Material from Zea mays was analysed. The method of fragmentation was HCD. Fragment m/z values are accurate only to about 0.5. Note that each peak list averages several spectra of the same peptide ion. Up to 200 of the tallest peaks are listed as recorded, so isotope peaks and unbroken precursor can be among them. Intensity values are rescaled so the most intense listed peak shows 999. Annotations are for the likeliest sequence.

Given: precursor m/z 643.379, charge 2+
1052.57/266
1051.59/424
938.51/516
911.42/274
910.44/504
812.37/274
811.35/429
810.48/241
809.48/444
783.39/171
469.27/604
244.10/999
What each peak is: 244.10 [y2], 469.27 [y4], 809.48 [y7], 810.48 [y7+i], 938.51 [y8], 1051.59 [y9], 1052.57 [y9+i]
First choice: SFLELNLPKPK
Estimated confidence: confident, 99%
Theoretical neutral mass: 1284.7442 Da
Bond coverage: 5 of 10
Residues the ladder does not order: S1-F2, L5-L7, P8-K9, P10-K11